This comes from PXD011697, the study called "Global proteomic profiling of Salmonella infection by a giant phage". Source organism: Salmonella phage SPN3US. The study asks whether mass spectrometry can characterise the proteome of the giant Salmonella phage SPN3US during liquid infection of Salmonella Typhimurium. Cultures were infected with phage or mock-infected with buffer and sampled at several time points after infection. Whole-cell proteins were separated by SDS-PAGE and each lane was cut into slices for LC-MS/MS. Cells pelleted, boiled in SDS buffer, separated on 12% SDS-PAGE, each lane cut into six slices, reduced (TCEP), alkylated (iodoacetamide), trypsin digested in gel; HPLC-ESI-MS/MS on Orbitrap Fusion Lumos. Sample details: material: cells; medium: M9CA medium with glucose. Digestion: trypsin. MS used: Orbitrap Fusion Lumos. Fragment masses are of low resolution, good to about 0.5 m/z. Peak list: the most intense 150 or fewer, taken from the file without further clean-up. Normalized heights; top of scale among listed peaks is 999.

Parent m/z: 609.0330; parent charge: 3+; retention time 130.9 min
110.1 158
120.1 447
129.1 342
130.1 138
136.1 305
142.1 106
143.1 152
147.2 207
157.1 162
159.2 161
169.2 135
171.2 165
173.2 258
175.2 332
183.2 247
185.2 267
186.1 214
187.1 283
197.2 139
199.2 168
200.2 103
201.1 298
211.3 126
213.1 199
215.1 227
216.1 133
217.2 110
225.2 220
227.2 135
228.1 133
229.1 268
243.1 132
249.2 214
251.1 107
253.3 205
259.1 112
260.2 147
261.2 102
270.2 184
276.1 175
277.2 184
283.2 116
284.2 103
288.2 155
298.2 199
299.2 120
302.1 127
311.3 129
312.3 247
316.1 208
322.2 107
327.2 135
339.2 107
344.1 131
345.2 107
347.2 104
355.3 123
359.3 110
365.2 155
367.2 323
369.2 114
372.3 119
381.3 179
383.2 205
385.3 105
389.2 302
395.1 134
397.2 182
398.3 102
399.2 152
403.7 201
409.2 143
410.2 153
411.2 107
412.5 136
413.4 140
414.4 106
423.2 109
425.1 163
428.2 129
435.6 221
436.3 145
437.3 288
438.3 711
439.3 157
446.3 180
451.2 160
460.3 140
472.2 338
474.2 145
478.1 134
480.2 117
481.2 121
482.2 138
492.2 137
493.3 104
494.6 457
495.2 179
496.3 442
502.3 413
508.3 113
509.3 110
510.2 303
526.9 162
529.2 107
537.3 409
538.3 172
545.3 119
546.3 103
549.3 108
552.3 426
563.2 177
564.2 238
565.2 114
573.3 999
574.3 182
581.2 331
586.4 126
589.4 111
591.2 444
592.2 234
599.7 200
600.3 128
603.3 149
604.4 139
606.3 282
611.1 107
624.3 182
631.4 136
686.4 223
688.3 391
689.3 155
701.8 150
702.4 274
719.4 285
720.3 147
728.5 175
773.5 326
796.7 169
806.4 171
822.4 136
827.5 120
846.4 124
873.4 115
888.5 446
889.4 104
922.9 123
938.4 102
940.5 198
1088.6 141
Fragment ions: y1-H2O (157.1), y1 (175.2), a2 (225.2), b2 (253.3), y2 (276.1), a3 (339.2), b3 (367.2), y3-NH3 (372.3), y3 (389.2), b4 (438.3), b4 iso1 (439.3), y4 (502.3), b10^2+ (526.9), b5 (537.3), b5 iso1 (538.3), y5 (573.3), y5 iso1 (574.3), b6 (624.3), y6 (686.4), b7-H2O or b14^2+ (719.4), y7 (773.5), y8 (888.5), y8 iso1 (889.4), y10 (1088.6)
Proposed sequence: [+26.0157]-LLNAVSLSLDSLALLTR
Probability: 90%
Modified residues: an acetaldehyde adduct on the N-terminus
Calculated mass: 1824.0720 Da
Error: +2.8 ppm
Intensity explained: 24%
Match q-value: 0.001
Observed mass: 1824.077 Da
Order taken from the database: L1-L2, S8-L9